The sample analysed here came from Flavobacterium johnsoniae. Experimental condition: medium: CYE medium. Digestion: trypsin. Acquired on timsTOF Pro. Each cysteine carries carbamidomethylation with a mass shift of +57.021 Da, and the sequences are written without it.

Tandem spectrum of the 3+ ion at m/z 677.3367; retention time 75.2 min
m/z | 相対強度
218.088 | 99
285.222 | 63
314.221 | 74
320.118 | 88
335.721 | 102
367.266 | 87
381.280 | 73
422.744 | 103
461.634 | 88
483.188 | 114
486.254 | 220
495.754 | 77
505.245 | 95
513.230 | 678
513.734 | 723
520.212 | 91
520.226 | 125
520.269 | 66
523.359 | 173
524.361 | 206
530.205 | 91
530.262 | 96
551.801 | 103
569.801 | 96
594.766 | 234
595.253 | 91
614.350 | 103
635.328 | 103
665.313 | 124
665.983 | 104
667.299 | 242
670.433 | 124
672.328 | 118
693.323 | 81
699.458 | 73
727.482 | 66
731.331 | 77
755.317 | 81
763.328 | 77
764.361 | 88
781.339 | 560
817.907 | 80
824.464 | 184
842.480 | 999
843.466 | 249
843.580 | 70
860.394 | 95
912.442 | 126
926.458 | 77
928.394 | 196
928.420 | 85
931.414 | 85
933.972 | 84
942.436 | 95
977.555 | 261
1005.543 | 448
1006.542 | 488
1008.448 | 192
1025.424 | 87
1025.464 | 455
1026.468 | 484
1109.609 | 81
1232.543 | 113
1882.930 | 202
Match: KLAPIFGDYPFNFKDEE, confident
Modified residues: none
Formula: C97H136N20O28
Calculated monoisotopic mass: 2028.9833 Da
Error: +2.4 ppm
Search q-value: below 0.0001
Precursor neutral mass: 2028.988 Da
Residues whose order the peaks leave open: K1-I5, G7-D8, K14-E16
Peak identities: 520.23 (y4); 667.30 (y5); 781.34 (y6); 928.39 (y7); 1025.46 (y8); 513.23 (y8++); 594.77 (y9++); 523.36 (b5); 670.43 (b6); 335.72 (b6++); 842.48 (b8); 1005.54 (b9); 551.80 (b10++); 1882.93 (b16); 763.33 (y6-H2O); 1008.45 (y8-NH3); 942.44 (y16-H2O++); 824.46 (b8-H2O); 483.19 (int FGDY); 505.25 (int NFKD); 530.26 (int PIFGD); 693.32 (int PIFGDY); 513.73 (y8++ isotope); 1006.54 (b9 isotope); 1026.47 (y8 isotope)